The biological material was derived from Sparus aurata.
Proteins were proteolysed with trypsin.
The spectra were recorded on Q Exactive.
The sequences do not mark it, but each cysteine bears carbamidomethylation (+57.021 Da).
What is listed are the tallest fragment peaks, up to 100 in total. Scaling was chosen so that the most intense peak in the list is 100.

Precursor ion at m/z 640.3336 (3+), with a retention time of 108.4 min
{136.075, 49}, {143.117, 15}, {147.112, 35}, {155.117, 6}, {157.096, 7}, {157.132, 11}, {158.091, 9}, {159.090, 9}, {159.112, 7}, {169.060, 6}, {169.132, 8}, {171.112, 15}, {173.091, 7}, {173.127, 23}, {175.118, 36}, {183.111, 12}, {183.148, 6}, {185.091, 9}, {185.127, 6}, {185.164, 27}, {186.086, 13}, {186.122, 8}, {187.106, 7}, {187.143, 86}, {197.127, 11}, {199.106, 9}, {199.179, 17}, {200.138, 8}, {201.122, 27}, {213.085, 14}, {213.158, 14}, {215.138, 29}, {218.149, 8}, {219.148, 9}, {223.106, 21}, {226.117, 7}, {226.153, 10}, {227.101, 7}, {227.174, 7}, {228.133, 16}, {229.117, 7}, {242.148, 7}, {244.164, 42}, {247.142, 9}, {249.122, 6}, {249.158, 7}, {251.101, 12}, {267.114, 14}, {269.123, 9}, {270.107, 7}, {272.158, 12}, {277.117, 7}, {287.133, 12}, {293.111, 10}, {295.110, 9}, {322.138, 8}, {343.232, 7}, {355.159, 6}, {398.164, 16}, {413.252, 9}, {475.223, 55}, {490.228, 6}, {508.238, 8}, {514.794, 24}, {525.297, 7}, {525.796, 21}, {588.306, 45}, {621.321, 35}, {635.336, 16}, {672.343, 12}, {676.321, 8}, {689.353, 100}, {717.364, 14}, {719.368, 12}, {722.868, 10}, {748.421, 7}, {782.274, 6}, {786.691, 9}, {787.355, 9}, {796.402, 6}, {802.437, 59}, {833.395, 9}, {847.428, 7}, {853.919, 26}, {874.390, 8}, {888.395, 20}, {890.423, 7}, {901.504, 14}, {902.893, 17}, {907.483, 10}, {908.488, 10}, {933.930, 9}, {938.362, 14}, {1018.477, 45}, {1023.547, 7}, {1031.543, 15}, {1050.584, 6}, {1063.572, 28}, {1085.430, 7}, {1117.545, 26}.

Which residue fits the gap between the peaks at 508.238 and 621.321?
The separation is 113.083, consistent with leucine or isoleucine (L/I) at residue mass 113.084.

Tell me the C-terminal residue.
It is arginine (R).

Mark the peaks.
175.12: y1 +R, 475.22: y4 +GNE, 588.31: y5 +I, 689.35: y6 +T, 802.44: y7 +I, 901.50: y8 +V, 508.24: b4, 621.32: b5 +L, 833.40: b7 +PD, 890.42: b8 +G, 1018.48: b9 +Q, 1117.55: b10 +V, 158.09: y1-NH3, 287.13: y2-NH3, 199.11: b2-NH3, 490.23: b4-H2O, 270.11: int(PDG), 272.16: int(TIG), 398.16: int(PDGQ), 136.08: immonium Y

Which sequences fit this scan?
KSYELPDGQVITIGNER 0.99

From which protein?
Actin, alpha skeletal muscle A (acta1b, A0A671U632), residues 240 to 256 (not unique: other genes encoding it, 10).

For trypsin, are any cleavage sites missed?
n = 1; after K1.

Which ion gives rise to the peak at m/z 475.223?
For m/z 475.223, the assignment is y4: the last 4 residues (GNER), charge 1+.